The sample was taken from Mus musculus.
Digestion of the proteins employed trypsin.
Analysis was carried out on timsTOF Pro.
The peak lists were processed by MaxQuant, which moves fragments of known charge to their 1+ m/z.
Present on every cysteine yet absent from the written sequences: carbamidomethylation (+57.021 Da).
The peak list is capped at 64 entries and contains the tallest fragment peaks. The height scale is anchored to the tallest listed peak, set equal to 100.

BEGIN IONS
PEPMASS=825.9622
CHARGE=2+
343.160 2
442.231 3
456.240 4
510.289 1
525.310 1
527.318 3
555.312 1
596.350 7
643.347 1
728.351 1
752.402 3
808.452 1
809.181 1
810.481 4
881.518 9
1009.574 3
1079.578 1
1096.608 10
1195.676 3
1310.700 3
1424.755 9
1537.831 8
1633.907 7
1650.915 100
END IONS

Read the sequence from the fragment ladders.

A precursor at m/z 825.9622 with charge 2+ means a neutral mass of 1649.910 Da.

y ladder as read from the C-terminus, with water plus a proton (19.018) as the base:
y? 525.310: +506.292 = unidentified residues
y? 596.350: +71.040 = A
y? 810.481: +214.131 = perhaps L/I + T (order unknown)
y? 881.518: +71.037 = A
y? 1009.574: +128.056 = Q
y? 1096.608: +87.034 = S
y? 1195.676: +99.068 = V
y? 1310.700: +115.024 = D
y? 1424.755: +114.055 = N
y? 1537.831: +113.076 = L/I
From the final y ion to the full peptide (MH+): 113.09 = L/I

Beginning at a proton (1.007), read the b ions from the N-terminus:
b? 456.240: +455.233 = unidentified residues
b? 555.312: +99.072 = V

Result: LLNDVSQA<214.131>A<506.292>, incomplete where a mass is shown. L is written for L/I.

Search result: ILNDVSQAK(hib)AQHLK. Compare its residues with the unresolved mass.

K(hib) weighs 214.132, for the gap of 214.131.
QHLK weighs 506.297, for the gap of 506.292.
Total: 1649.910 Da calculated, 1649.910 Da from the precursor.

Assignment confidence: fairly high
Explained peaks: parent (1650.915) | y9 (1096.608) | y12 (1424.755) | y7 (881.518) | y13 (1537.831) | y5 (596.350) | b4 (456.240) | y6 (810.481) | LNDV internal (442.231) | y8 (1009.574) | y10 (1195.676) | y11 (1310.700) | a5 (527.318) | LND internal (343.160) | y4 (525.310) | b5 (555.312) | y9-NH3 (1079.578)